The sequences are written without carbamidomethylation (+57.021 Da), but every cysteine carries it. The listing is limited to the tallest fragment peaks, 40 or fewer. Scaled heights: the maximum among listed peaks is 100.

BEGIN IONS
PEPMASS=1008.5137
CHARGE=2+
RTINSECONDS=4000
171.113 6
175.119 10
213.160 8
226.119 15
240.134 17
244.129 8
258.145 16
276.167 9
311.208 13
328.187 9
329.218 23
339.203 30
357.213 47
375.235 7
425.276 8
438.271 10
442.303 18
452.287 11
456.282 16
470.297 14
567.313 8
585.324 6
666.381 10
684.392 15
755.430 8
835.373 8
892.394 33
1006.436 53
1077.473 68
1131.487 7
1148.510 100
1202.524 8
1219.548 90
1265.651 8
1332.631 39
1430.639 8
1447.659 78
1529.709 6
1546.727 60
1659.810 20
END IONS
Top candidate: IGSVIVDLAAANGGNCEVTR, 99%
Molecular formula: C83H142N26O30S
Error: +1.1 ppm
Cleavages seen: 15 of 19
Measured neutral mass: 2015.013 Da
Fragment assignments: 175.119 y1, 276.167 y2, 375.235 y3, 835.373 y7, 892.394 y8, 1006.436 y9, 1077.473 y10, 1148.510 y11, 1219.548 y12, 1332.631 y13, 1447.659 y14, 1546.727 y15, 1659.810 y16, 171.113 b2, 258.145 b3, 357.213 b4, 470.297 b5, 684.392 b7, 1131.487 y11-NH3, 1202.524 y12-NH3, 1430.639 y14-NH3, 1529.709 y15-NH3, 240.134 b3-H2O, 339.203 b4-H2O, 452.287 b5-H2O, 666.381 b7-H2O, 329.218 a4, 442.303 a5, 213.160 int VI, 226.119 int GSV-H2O, 244.129 int GSV, 328.187 int IVD

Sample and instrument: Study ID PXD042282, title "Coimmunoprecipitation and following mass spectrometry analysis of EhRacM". The sample analysed here came from Entamoeba histolytica HM-1:IMSS. Recorded for this sample: strain: HM-1:IMSS; material: trophozoites; genotype: HA-EhRacM overexpression; treatment: DSP crosslinking; medium: BIS medium; extract: anti-HA co-immunoprecipitation eluate. The protein sample was treated with trypsin for digestion. Mass spectrometer used: Orbitrap Fusion Lumos.